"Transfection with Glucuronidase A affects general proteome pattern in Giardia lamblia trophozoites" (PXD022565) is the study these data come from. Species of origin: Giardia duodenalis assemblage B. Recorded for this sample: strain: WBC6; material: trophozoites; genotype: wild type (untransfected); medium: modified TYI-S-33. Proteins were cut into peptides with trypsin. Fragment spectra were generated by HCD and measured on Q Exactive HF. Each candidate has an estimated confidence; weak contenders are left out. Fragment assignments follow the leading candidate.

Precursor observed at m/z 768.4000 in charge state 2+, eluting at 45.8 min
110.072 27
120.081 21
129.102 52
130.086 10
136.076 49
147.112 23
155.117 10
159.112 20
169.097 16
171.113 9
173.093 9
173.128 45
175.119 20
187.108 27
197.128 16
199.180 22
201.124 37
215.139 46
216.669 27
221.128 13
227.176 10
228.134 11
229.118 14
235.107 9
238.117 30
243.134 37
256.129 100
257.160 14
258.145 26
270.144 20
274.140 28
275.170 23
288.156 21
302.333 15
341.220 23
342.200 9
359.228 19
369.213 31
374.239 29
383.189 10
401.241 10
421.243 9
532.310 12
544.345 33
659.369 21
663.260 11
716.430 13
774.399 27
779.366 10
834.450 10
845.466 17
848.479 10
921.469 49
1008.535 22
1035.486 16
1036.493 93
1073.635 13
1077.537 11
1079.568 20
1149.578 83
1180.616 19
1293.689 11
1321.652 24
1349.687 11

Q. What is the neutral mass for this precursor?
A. M = (m/z − 1.00728) × 2 = 1534.785 Da.

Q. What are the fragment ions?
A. Imm-F (120.081), y1-H2O (129.102), y1-NH3 (130.086), y1 (147.112), a2 (159.112), b2-H2O (169.097), internal-GL (171.113), internal-SI-CO (173.128), b2 (187.108), internal-IL-CO (199.180), internal-SI (201.124), internal-IL (227.176), internal-VQ (228.134), internal-LD (229.118), b3-H2O (256.129), y2-H2O (257.160), y2-NH3 (258.145), internal-SSI-H2O (270.144), b3 (274.140), y2 (275.170), internal-SSI (288.156), internal-LVQ (341.220), internal-ILD (342.200), b4-H2O (369.213), y3 (374.239), internal-SSIL (401.241), y5 (544.345), y6 (659.369), y7 (774.399), y8 (921.469), y9 (1036.493), y10 (1149.578), y12 (1349.687)

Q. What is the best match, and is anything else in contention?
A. VSSILDFDDGLVQK (confident)

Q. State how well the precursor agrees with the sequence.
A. Calculation gives m/z 768.4012, hence an error of -1.6 ppm.

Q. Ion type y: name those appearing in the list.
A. y1, y2, y3, y5, y6, y7, y8, y9, y10 and y12.

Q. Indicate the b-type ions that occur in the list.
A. b2 and b3.